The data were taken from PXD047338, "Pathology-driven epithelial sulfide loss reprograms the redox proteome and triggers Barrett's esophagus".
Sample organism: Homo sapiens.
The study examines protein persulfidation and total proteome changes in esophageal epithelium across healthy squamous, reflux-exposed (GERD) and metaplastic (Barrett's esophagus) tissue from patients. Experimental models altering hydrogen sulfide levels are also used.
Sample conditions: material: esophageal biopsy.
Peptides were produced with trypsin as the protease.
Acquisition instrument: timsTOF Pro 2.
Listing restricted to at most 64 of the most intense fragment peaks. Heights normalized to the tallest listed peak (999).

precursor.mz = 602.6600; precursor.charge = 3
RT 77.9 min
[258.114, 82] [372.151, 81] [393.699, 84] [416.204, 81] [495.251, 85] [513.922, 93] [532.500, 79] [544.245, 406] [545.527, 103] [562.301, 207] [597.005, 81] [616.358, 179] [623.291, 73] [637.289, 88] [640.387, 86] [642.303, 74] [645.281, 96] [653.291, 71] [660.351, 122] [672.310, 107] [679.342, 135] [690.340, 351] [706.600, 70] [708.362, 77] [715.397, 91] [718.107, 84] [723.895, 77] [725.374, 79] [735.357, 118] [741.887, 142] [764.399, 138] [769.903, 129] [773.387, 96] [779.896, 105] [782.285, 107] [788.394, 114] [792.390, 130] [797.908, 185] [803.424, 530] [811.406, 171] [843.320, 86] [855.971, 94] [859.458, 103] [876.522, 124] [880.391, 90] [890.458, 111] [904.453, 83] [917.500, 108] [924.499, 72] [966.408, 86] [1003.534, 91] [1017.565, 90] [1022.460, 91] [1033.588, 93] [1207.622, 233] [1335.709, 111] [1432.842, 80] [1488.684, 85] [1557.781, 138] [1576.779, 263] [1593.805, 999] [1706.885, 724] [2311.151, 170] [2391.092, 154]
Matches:
#1 VLETKW[+31.9898]TLLQEQGTK [high, 85%]
#2 something unlisted [very low, 15%]
Chemical formula: C80H132N20O27
Calculated monoisotopic mass: 1804.9571 Da
Intensity explained: 36%
Bond coverage: 7 of 14
Protein: Keratin, type II cytoskeletal 6A (KRT6A, P02538)
Species: Homo sapiens
Measured neutral mass: 1804.958 Da
Residues the ladder does not order: E3-W6, Q10-G13, T14-K15
Marked peaks:
* 393.699 = y7-17^2
* 690.340 = y6
* 779.896 = b13^2
* 788.394 = y13-18^2
* 803.424 = y7
* 890.458 = b7
* 1003.534 = b8
* 1017.565 = y9
* 1576.779 = y13-17
* 1593.805 = y13
* 1706.885 = y14